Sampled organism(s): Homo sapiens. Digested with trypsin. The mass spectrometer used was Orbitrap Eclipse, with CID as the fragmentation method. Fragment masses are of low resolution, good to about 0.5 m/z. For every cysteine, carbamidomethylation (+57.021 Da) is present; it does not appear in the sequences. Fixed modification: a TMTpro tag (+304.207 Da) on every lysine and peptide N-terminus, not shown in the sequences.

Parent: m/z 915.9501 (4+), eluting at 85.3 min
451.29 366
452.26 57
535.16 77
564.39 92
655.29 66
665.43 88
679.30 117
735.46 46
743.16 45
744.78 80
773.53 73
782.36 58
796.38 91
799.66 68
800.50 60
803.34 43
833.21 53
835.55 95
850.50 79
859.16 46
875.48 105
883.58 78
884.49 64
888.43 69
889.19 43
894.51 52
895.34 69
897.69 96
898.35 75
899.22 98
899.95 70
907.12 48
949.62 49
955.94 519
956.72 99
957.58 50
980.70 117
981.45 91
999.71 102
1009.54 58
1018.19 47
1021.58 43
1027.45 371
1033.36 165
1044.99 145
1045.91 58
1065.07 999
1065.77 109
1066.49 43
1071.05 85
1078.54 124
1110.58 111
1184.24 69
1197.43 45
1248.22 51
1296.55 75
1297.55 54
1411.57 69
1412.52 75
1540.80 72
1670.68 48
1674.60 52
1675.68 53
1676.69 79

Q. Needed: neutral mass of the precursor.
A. 3659.771 Da. Working: subtract the proton mass 1.00728 from the m/z, then multiply by 4.

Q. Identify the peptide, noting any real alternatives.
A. ERYEDSQQEEAQYGAMFQEQLMTLK (confidence 0.99)

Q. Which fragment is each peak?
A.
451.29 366 y1
452.26 57 y1 M+1
535.16 77 none
564.39 92 y2
655.29 66 none
665.43 88 y3
679.30 117 none
735.46 46 none
743.16 45 none
744.78 80 none
773.53 73 none
782.36 58 none
796.38 91 y4
799.66 68 none
800.50 60 none
803.34 43 none
833.21 53 none
835.55 95 b11++
850.50 79 none
859.16 46 none
875.48 105 none
883.58 78 none
884.49 64 none
888.43 69 none
889.19 43 none
894.51 52 none
895.34 69 none
897.69 96 none
898.35 75 none
899.22 98 b12++
899.95 70 none
907.12 48 none
949.62 49 none
955.94 519 none
956.72 99 none
957.58 50 none
980.70 117 none
981.45 91 none
999.71 102 none
1009.54 58 b14++
1018.19 47 none
1021.58 43 none
1027.45 371 none
1033.36 165 none
1044.99 145 b15++
1045.91 58 none
1065.07 999 none
1065.77 109 none
1066.49 43 b6-H2O
1071.05 85 none
1078.54 124 none
1110.58 111 b16++
1184.24 69 b17++
1197.43 45 none
1248.22 51 b18++
1296.55 75 none
1297.55 54 none
1411.57 69 none
1412.52 75 none
1540.80 72 none
1670.68 48 none
1674.60 52 none
1675.68 53 none
1676.69 79 none

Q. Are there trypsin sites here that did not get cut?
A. The count is 1, after R2.

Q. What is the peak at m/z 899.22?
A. m/z 899.22 represents b12++, namely the first 12 residues (ERYEDSQQEEAQ), charge 2+.

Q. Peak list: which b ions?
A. b11, b12, b14, b15, b16, b17 and b18.

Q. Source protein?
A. Nuclear mitotic apparatus protein 1 (NUMA1, Q14980), residues 815 to 839.